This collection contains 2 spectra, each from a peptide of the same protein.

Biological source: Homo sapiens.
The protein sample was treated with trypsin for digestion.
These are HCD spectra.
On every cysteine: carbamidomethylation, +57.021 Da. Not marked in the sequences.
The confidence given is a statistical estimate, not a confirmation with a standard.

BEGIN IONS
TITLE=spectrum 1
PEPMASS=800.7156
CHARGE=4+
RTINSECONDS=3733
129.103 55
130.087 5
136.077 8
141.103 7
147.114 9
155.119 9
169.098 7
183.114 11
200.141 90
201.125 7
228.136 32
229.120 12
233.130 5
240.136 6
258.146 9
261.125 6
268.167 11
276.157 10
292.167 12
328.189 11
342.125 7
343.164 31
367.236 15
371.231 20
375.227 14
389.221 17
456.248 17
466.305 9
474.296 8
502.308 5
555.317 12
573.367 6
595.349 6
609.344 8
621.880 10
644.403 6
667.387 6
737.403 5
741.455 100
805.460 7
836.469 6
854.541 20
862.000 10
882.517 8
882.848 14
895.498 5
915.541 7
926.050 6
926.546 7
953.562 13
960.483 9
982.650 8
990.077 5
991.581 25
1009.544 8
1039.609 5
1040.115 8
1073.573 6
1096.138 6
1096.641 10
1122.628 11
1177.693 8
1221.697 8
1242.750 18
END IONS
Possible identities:
  NIDLVYKYIVQKLYGFPYKIPAVVVEK (prob. 0.99)
Peaks accounted for: 129.103: y1-H2O | 130.087: y1-NH3 | 136.077: Imm-Y | 141.103: PA-CO internal | 147.114: y1 | 169.098: PA internal | 200.141: a2 | 201.125: ID-CO internal | 228.136: b2 | 229.120: ID internal | 233.130: PY-CO internal | 258.146: y2-H2O | 261.125: PY internal | 268.167: PAV internal | 276.157: y2 | 292.167: YK internal | 328.189: DLV internal | 343.164: b3 | 367.236: PAVV internal | 371.231: y7++ | 375.227: y3 | 389.221: PYK internal | 456.248: b4 | 466.305: PAVVV internal | 474.296: y4 | 502.308: PYKI internal | 555.317: b5 | 573.367: y5 | 595.349: PAVVVE internal | 621.880: y11++ | 644.403: y6 | 741.455: y7 | 805.460: y14++ | 854.541: y8 | 862.000: y15++ | 882.517: y22+++ | 882.848: y22+++ isotope | 915.541: y23+++ | 926.050: y16++ | 926.546: y16++ isotope | 990.077: y17++ | 991.581: y25+++ | 1009.544: b8 | 1039.609: y18++ | 1040.115: y18++ isotope | 1122.628: b9 | 1177.693: y20++ | 1221.697: b10 | 1242.750: y11

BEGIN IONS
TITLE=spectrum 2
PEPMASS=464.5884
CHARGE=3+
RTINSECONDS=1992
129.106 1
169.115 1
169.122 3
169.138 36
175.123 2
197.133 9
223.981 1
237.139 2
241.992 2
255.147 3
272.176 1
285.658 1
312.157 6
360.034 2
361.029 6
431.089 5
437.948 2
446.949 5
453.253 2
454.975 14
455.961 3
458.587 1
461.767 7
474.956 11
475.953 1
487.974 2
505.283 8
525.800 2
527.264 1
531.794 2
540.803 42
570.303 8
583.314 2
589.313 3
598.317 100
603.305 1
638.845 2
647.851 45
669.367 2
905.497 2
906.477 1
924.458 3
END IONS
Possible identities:
  PVDASPRVPGGSPR (prob. 0.99)
Peaks accounted for: 255.147: y2-NH3 | 272.176: y2 | 285.658: y6++ | 312.157: b3 | 453.253: y9-NH3++ | 458.587: prec-H2O+++ | 461.767: y9++ | 505.283: y10++ | 531.794: y11-H2O++ | 540.803: y11++ | 570.303: y6 | 589.313: y12-H2O++ | 598.317: y12++ | 638.845: y13-H2O++ | 647.851: y13++ | 669.367: y7 | 905.497: y9-NH3

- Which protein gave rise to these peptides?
  Cytoplasmic dynein 1 light intermediate chain 1 (DYNC1LI1, Q9Y6G9).

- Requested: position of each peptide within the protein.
  NIDLVYKYIVQKLYGFPYKIPAVVVEK (292-318), PVDASPRVPGGSPR (394-407).

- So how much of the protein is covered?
  Sequence coverage: 41/523 residues, 8%.